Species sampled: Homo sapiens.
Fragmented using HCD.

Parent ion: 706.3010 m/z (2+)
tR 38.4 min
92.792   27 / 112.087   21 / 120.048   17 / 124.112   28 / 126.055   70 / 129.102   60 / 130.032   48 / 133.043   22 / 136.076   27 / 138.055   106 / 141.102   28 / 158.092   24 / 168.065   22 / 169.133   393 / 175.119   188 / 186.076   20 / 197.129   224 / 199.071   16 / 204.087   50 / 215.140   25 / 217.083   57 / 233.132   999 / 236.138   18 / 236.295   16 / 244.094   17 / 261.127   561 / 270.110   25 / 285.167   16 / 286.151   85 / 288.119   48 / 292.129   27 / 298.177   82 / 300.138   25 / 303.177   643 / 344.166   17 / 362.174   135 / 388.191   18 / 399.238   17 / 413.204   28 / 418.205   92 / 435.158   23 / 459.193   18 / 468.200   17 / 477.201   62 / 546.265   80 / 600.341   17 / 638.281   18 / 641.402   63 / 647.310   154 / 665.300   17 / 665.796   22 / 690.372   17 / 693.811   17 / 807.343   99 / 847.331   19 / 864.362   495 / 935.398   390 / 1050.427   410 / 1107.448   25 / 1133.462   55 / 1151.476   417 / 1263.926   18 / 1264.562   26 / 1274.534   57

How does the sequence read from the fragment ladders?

With m/z 706.3010 and charge 2+, the precursor has a neutral mass of 1410.587 Da.

The y-ion series, read from the C-terminus, with a start of 19.018 (water plus a proton):
y1 175.119: +156.101 = R
y2 303.177: +128.058 = Q
y3 418.205: +115.028 = D
y4 546.265: +128.060 = Q
y5 647.310: +101.045 = T
y6 807.343: +160.033 = C(+57.02)
y7 864.362: +57.019 = G
y8 935.398: +71.036 = A
y9 1050.427: +115.029 = D
y10 1151.476: +101.049 = T
y11 1264.562: +113.086 = L/I
MH+ minus the last y ion: 147.03 = M(+15.99)

b ladder as read from the N-terminus, with a proton (1.007) as the base:
b2 261.127: +260.120 = possibly L/I + M(+15.99), or P + Y
b3 362.174: +101.047 = T
b4 477.201: +115.027 = D

The matching peptide is M[Oxidation]LTDAGC[Carbamidomethyl]TQDQR; 1410.587 Da is its calculated mass. The mass differences alone cannot distinguish L from I.

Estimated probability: 0.99
Fragment matches: 112.087 [immonium R-NH3] | 120.048 [a1] | 133.043 [immonium C(cam)] | 158.092 [y1-NH3] | 175.119 [y1] | 197.129 [b2-CH4SO] | 199.071 [internal TD-H2O] | 215.140 [internal LT] | 217.083 [internal TD] | 233.132 [a2] | 244.094 [internal QD] | 261.127 [b2] | 270.110 [internal TDA-H2O] | 285.167 [y2-H2O] | 286.151 [y2-NH3] | 288.119 [internal TDA] | 298.177 [b3-CH4SO] | 303.177 [y2] | 344.166 [b3-H2O] | 362.174 [b3] | 413.204 [b4-CH4SO] | 418.205 [y3] | 459.193 [b4-H2O] | 468.200 [y8++] | 477.201 [b4] | 546.265 [y4] | 647.310 [y5] | 807.343 [y6] | 847.331 [y7-NH3] | 864.362 [y7] | 935.398 [y8] | 1050.427 [y9] | 1133.462 [y10-H2O] | 1151.476 [y10] | 1264.562 [y11]